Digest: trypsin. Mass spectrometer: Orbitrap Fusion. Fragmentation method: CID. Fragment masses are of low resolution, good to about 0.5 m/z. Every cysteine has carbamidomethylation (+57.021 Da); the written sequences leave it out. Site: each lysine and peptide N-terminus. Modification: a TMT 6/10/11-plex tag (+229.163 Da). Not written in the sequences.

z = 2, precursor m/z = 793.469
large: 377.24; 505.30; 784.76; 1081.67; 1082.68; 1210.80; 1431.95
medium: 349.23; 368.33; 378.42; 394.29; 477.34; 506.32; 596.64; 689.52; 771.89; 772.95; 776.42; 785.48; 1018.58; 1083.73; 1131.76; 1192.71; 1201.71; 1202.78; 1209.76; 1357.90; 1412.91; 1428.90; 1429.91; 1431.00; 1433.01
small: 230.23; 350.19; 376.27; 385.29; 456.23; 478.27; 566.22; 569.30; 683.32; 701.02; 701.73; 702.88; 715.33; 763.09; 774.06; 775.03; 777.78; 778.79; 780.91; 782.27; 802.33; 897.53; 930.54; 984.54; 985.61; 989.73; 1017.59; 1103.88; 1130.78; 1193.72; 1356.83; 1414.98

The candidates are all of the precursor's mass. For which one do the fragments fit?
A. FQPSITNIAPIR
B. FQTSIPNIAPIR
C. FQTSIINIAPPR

Answer: A, FQPSITNIAPIR. Match counts for b and y ions: 16 for A, 12 for B and 5 for C.

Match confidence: confident, 99%
Assignments:
385.29 → y3
456.23 → y4
569.30 → y5
683.32 → y6
897.53 → y8
984.54 → y9
1081.67 → y10
1209.76 → y11
377.24 → b1
505.30 → b2
689.52 → b4
1017.59 → b7
1130.78 → b8
1201.71 → b9
368.33 → y3-NH3
1192.71 → y11-NH3
785.48 → b5-NH3
349.23 → a1
477.34 → a2
784.76 → p-H2O(2+)
506.32 → b2 isotope
1193.72 → y11-NH3 isotope